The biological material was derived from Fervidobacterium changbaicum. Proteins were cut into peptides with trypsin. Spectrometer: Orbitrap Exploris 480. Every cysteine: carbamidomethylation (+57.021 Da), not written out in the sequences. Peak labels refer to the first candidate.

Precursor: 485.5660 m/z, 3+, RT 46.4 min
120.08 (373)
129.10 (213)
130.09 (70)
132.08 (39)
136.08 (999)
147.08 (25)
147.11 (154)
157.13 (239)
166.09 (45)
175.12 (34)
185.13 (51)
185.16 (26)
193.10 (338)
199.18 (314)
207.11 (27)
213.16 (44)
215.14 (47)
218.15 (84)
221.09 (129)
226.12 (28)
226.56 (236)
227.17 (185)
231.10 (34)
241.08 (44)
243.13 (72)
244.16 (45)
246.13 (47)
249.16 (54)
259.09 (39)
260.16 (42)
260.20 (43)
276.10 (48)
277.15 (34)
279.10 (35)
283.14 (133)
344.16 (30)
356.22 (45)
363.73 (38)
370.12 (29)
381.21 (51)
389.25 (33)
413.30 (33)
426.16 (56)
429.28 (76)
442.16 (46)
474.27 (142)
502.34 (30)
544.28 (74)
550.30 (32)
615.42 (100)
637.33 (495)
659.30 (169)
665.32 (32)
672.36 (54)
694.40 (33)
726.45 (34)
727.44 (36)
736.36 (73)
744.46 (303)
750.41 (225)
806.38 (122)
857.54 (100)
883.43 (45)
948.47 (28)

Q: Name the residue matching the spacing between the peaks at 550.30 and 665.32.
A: It works out to 115.02, which fits aspartate (D) (residue mass 115.03).

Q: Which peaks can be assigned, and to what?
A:
mz,ion
147.11,y1 +K
218.15,y2 +A
550.30,y5 +M[+15.9949]KG
665.32,y6 +D
736.36,y7 +A
883.43,y8 +F
185.13,b2 +AL
129.10,y1-H2O
130.09,y1-NH3
672.36,y7-CH4SO
948.47,y9-CH4SO
157.13,a2
120.08,Imm-F

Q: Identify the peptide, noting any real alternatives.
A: ALEEEFADM[+15.9949]KGAK
Posterior probability: 99%
Another precursor seems to contribute: YFDYYAK (2+, m/z 485.22): y3 381.21, b3 426.16, y4 544.28, y5 659.30